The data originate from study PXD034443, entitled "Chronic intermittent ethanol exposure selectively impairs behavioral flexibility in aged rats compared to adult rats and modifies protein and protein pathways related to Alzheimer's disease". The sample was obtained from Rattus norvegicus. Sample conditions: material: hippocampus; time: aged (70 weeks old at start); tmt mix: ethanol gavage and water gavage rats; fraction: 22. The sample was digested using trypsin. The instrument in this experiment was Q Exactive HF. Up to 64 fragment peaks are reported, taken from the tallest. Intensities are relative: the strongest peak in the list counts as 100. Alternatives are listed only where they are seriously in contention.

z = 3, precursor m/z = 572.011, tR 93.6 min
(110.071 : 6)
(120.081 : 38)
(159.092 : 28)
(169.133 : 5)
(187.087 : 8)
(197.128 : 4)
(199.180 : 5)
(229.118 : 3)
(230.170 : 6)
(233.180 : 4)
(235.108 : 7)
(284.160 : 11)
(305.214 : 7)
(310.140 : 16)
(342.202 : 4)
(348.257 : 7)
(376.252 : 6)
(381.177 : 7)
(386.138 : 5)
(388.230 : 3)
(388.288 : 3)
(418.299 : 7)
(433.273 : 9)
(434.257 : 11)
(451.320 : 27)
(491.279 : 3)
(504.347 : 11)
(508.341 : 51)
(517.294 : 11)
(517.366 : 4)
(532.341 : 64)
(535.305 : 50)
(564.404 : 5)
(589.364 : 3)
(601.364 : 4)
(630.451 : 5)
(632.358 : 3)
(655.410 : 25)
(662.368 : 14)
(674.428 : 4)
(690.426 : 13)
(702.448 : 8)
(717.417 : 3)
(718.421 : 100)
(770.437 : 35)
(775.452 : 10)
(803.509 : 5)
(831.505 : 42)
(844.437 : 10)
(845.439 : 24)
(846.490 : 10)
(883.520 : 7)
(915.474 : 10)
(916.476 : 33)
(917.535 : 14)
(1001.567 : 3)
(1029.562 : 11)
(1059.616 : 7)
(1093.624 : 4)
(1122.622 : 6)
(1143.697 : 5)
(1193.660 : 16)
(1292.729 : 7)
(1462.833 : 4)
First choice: [TMTpro]-AGVWLIDFGK[TMTpro] - near certain
Mods: a TMTpro tag on the N-terminus and a TMTpro tag on K10
Molecular formula: C70[13C]14H130N14[15N]4O19
Matched intensity: 56%
Protein match: Inositol-trisphosphate 3-kinase A (Itpka, P17105)
Protein's organism: Rattus norvegicus
Fragment assignments: 451.320: y1 | 508.341: y2 | 655.410: y3 | 770.437: y4 | 883.520: y5 | 376.252: b1 | 433.273: b2 | 532.341: b3 | 718.421: b4 | 831.505: b5 | 1059.616: b7 | 348.257: a1 | 504.347: a3 | 690.426: a4 | 803.509: a5 | 229.118: internal-ID | 342.202: internal-LID | 120.081: imm(F) | 159.092: imm(W) | 305.214: cleaved tag